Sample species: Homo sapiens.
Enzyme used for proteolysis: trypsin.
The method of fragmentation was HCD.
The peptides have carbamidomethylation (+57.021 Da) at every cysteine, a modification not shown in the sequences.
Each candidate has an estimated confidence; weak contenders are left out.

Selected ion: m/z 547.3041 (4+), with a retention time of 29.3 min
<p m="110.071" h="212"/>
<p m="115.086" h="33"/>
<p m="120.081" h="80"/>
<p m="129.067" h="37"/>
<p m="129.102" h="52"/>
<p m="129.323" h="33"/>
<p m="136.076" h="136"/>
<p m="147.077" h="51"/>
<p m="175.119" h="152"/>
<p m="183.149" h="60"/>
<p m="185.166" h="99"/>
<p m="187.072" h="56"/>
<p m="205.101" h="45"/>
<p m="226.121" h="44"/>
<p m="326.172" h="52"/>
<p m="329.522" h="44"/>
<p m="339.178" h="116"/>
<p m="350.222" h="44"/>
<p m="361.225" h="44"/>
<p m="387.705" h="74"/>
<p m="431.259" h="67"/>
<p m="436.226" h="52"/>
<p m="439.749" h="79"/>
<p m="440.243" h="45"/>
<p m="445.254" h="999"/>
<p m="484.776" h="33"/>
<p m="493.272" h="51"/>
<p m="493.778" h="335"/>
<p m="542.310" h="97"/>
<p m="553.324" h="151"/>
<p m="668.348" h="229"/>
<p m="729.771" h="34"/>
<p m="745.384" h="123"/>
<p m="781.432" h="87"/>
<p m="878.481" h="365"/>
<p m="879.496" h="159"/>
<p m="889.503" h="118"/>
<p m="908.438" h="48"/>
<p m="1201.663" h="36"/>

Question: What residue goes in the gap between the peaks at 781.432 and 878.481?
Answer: The residue mass of proline (P) is 97.053, which matches the gap of 97.049.

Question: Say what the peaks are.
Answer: 175.119 -> y(1), 440.243 -> y(3), 553.324 -> y(4), 668.348 -> y(5), 781.432 -> y(6), 878.481 -> y(7), 439.749 -> y(7)++, 350.222 -> b(3), 889.503 -> b(9), 445.254 -> b(9)++, 493.778 -> b(10)++, 329.522 -> b(10)+++, 542.310 -> b(11)++, 484.776 -> b(10)-H2O++, 185.166 -> a(2), 129.067 -> internal-GA, 226.121 -> internal-PQ, 326.172 -> internal-PLD, 110.071 -> imm H

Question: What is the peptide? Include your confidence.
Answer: VLHSARPGAPPPQPLDLQHR
Est. probability: 99%

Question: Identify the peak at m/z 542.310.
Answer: That's b(11)++ at m/z 542.310, in other words the first 11 residues (VLHSARPGAPP), charge 2+.

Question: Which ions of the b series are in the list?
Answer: b3, b9, b10 and b11.